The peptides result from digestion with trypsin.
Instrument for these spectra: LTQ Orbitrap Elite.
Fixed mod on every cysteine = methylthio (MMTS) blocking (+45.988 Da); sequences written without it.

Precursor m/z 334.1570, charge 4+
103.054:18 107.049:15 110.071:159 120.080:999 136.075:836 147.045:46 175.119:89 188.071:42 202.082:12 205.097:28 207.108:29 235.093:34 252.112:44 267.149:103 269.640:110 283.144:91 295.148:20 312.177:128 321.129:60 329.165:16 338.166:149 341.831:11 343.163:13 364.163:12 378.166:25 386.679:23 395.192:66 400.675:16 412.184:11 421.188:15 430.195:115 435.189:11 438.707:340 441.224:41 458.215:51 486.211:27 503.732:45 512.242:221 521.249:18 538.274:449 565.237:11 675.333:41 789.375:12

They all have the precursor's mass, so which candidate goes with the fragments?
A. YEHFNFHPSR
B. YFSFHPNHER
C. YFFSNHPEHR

Option: C; peptide: YFFSNHPEHR.

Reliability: 99%
Peaks accounted for:
m/z 110.071: imm. H
m/z 120.080: imm. F
m/z 136.075: imm. Y
m/z 175.119: y1
m/z 202.082: internal SN
m/z 269.640: y4++
m/z 283.144: a2
m/z 295.148: y2-NH3
m/z 312.177: y2
m/z 329.165: y5-H2O++
m/z 338.166: y5++
m/z 341.831: y8+++
m/z 364.163: internal HPE
m/z 386.679: y6-NH3++
m/z 395.192: y6++
m/z 430.195: y7-NH3++
m/z 438.707: y7++
m/z 441.224: y3
m/z 486.211: internal FSNH
m/z 503.732: y8-NH3++
m/z 512.242: y8++
m/z 521.249: y4-NH3
m/z 538.274: y4
m/z 675.333: y5
m/z 789.375: y6